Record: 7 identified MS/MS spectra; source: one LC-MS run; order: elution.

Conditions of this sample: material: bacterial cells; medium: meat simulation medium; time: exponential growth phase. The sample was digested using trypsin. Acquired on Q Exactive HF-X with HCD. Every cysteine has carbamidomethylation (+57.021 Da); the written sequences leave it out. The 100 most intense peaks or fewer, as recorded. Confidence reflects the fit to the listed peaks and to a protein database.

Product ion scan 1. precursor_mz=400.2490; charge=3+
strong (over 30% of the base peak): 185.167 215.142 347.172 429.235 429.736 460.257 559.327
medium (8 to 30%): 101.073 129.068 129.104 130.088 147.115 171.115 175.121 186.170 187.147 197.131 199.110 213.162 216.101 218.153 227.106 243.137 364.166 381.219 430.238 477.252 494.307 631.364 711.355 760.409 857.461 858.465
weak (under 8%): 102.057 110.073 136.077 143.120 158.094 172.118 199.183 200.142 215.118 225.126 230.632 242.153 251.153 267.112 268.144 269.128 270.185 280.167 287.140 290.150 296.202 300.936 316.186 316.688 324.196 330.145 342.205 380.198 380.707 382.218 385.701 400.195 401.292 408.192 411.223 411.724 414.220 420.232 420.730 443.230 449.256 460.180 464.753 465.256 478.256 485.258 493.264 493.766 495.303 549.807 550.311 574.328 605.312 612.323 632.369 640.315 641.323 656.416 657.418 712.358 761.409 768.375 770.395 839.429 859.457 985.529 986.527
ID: TLTNLPNGLKK, 90%
Ions assigned: 129.104 y1-H2O; 130.088 y1-NH3; 147.115 y1; 187.147 a2; 197.131 b2-H2O; 215.142 b2; 656.416 y6; 657.418 y6+i
Probable co-eluting peptide: VLGAPEHLYAK [z=3] - 213.162 b2; 218.153 y2; 270.185 b3; 381.219 y3; 494.307 y4; 631.364 y5; 760.409 y6; 857.461 y7

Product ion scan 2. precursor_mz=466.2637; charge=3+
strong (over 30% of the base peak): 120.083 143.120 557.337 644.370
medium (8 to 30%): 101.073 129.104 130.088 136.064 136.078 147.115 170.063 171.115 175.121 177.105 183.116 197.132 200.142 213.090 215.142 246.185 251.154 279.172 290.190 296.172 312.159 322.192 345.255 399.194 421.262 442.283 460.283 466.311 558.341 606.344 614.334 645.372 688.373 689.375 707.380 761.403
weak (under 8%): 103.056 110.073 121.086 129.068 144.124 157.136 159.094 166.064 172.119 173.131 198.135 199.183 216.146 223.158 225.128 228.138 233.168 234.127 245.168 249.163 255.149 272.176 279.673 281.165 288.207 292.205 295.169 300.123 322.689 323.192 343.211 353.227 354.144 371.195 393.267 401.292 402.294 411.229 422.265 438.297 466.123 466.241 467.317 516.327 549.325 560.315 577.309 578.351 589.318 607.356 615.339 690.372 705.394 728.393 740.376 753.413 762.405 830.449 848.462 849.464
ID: LHAVQGFSPDVVK, 99%
Ions assigned: 101.073 immonium Q; 110.073 immonium H; 120.083 immonium F; 121.086 immonium F+i; 129.104 y1-H2O; 130.088 y1-NH3; 147.115 y1; 173.131 y3²⁺; 223.158 a2; 246.185 y2; 251.154 b2; 279.172 y5²⁺; 279.673 y5²⁺+i; 300.123 int SPD; 312.159 int PDV; 322.192 b3; 322.689 y6²⁺; 323.192 y6²⁺+i; 345.255 y3; 393.267 a4; 399.194 int SPDV; 411.229 int PDVV; 421.262 b4; 422.265 b4+i; 460.283 y4; 549.325 b5; 557.337 y5; 558.341 y5+i; 578.351 a6; 589.318 b6-NH3; 606.344 b6; 644.370 y6; 645.372 y6+i; 753.413 b7; 830.449 y8-H2O; 848.462 y8; 849.464 y8+i

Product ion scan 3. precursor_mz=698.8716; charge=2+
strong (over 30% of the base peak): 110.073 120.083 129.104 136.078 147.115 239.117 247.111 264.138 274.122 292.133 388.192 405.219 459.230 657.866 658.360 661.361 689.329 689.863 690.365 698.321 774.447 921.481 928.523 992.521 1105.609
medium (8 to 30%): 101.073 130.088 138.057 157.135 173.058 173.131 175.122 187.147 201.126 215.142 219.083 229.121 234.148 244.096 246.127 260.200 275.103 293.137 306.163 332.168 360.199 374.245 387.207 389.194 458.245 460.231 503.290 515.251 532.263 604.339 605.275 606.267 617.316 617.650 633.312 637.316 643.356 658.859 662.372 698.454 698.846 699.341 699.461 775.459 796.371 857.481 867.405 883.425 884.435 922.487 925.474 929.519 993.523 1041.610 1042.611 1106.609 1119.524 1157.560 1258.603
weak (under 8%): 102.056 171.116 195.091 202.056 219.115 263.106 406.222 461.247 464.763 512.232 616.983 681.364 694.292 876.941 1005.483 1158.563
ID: QYIAM[+15.9949]LGTENIK, 99%
Ions assigned: 101.073 a1; 102.056 immonium E; 129.104 y1-H2O; 130.088 y1-NH3; 136.078 immonium Y; 147.115 y1; 171.116 int LG; 219.083 int AM[+15.9949]; 244.096 int EN; 260.200 y2; 264.138 a2; 274.122 b2-H2O; 275.103 b2-NH3; 292.133 b2; 293.137 b2+i; 332.168 int IAM[+15.9949]; 374.245 y3; 387.207 b3-H2O; 388.192 b3-NH3; 389.194 b3-NH3+i; 405.219 b3; 406.222 b3+i; 458.245 b4-H2O; 459.230 b4-NH3; 460.231 b4-NH3+i; 461.247 y8²⁺; 503.290 y4; 604.339 y5; 606.267 b5-NH3; 643.356 y6-H2O; 661.361 y6; 689.863 prec-H2O²⁺; 690.365 prec-H2O²⁺+i; 774.447 y7; 857.481 y8-CH4SO; 921.481 y8; 922.487 y8+i; 928.523 y9-CH4SO; 929.519 y9-CH4SO+i; 992.521 y9; 993.523 y9+i; 1005.483 b9-H2O; 1041.610 y10-CH4SO; 1042.611 y10-CH4SO+i; 1105.609 y10; 1106.609 y10+i; 1119.524 b10-H2O

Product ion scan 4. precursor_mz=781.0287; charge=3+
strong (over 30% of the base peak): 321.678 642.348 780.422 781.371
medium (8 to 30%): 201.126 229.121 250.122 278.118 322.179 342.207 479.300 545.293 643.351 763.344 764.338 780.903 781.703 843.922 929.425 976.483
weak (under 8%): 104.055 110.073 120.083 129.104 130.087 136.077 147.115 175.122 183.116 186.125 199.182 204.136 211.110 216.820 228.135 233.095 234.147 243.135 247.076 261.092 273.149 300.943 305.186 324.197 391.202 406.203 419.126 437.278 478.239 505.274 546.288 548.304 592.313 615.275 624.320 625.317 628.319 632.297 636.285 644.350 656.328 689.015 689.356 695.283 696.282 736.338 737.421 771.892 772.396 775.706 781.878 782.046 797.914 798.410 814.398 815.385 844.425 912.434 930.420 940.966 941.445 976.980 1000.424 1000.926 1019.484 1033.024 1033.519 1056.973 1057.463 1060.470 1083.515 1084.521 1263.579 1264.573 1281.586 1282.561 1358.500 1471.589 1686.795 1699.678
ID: EVLIEMHGNNGSMDGDPPAAMR, 99%
Ions assigned: 104.055 immonium M; 110.073 immonium H; 175.122 y1; 201.126 a2; 211.110 b2-H2O; 229.121 b2; 243.135 int IE; 247.076 int MD; 261.092 int EM; 273.149 y5²⁺; 321.678 y6²⁺; 322.179 y6²⁺+i; 324.197 b3-H2O; 342.207 b3; 419.126 int MDGD; 437.278 b4-H2O; 545.293 y5; 632.297 b12-H2O²⁺; 642.348 y6; 643.351 y6+i; 644.350 y6+2i; 764.338 b14²⁺; 814.398 y8; 929.425 y9; 930.420 y9+i; 1000.424 y19²⁺; 1000.926 y19²⁺+i; 1056.973 y20²⁺; 1060.470 y10; 1263.579 b12-H2O; 1264.573 b12-H2O+i; 1281.586 b12; 1471.589 y15-H2O; 1699.678 b16

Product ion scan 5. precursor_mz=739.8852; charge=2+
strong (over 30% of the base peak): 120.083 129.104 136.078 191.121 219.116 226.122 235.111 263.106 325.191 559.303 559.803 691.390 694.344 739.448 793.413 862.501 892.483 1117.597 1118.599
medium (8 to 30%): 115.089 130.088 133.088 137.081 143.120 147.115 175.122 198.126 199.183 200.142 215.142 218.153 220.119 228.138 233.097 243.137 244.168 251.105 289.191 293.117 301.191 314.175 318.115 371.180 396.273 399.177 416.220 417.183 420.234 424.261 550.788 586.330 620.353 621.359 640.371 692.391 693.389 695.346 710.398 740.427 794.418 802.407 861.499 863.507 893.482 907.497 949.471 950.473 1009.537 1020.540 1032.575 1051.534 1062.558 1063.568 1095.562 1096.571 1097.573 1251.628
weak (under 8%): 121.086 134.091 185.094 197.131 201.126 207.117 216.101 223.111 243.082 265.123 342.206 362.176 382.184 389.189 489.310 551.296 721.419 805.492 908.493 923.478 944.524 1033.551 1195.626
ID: DFVPQVVPCVYR, 99%
Ions assigned: 120.083 immonium F; 121.086 immonium F+i; 136.078 immonium Y; 137.081 immonium Y+i; 175.122 y1; 197.131 int VP; 198.126 int PQ-CO; 200.142 int QV-CO; 226.122 int PQ; 228.138 int QV; 235.111 a2; 263.106 b2; 325.191 int VPQ; 362.176 b3; 420.234 y3-NH3; 424.261 int VPQV; 550.788 y9-NH3²⁺; 559.303 y9²⁺; 559.803 y9²⁺+i; 694.344 y5; 695.346 y5+i; 793.413 y6; 794.418 y6+i; 892.483 y7; 893.482 y7+i; 1020.540 y8; 1117.597 y9; 1118.599 y9+i

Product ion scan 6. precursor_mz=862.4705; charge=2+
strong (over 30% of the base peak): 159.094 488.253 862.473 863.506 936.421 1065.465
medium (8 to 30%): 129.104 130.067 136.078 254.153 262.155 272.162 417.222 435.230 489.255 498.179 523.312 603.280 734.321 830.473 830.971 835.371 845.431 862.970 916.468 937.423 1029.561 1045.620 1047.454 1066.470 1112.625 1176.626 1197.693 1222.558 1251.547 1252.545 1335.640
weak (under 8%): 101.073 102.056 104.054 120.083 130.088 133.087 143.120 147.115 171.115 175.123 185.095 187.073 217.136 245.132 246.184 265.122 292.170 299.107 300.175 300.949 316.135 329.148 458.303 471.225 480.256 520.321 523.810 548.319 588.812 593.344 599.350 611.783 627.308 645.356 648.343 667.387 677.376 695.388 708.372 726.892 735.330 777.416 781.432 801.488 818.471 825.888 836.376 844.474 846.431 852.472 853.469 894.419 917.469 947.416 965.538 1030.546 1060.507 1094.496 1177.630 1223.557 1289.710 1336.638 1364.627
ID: GLTYLFIAHDLSM[+15.9949]VK, 99%
Ions assigned: 104.054 immonium M; 120.083 immonium F; 129.104 y1-H2O; 130.088 y1-NH3; 136.078 immonium Y; 143.120 a2; 147.115 y1; 171.115 b2; 246.184 y2; 254.153 b3-H2O; 272.162 b3; 417.222 b4-H2O; 435.230 b4; 480.256 y4; 520.321 a5; 548.319 b5; 588.812 y10²⁺; 593.344 y5; 645.356 y11²⁺; 667.387 a6; 677.376 b6-H2O; 695.388 b6; 708.372 y6; 726.892 y12²⁺; 777.416 y13²⁺; 781.432 y7-CH4SO; 830.473 prec-CH4SO²⁺; 830.971 prec-CH4SO²⁺+i; 845.431 y7; 846.431 y7+i; 852.472 y8-CH4SO; 853.469 y8-CH4SO+i; 862.473 prec²⁺; 862.970 prec²⁺+i; 916.468 y8; 917.469 y8+i; 1029.561 y9; 1112.625 y10-CH4SO; 1176.626 y10; 1177.630 y10+i; 1289.710 y11

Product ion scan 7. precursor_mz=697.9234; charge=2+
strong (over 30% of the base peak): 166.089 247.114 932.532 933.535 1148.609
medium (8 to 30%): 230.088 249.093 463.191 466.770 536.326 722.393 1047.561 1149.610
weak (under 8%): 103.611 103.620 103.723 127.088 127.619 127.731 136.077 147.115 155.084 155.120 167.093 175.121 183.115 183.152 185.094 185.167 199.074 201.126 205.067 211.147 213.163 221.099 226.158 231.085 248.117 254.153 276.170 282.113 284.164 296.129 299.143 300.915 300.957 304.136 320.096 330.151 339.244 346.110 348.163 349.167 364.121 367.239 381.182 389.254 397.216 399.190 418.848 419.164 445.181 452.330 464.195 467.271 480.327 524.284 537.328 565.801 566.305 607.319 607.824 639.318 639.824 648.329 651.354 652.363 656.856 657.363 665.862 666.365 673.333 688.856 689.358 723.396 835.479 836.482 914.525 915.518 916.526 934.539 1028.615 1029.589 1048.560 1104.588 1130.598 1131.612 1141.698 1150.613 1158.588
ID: GPVLIQDVALLEK, 90%
Ions assigned: 127.088 a2; 147.115 y1; 155.084 b2; 226.158 a3; 254.153 b3; 339.244 a4; 367.239 b4; 452.330 a5; 480.327 b5; 915.518 y8; 916.526 y8+i; 1028.615 y9; 1141.698 y10
Probable co-eluting peptide: VM[+15.9949]TDPIADFLTR [z=2] - 175.121 y1; 247.114 b2; 276.170 y2; 348.163 b3; 389.254 y3; 463.191 b4; 536.326 y4; 651.354 y5; 673.333 b6; 722.393 y6; 835.479 y7; 932.532 y8; 1047.561 y9; 1148.609 y10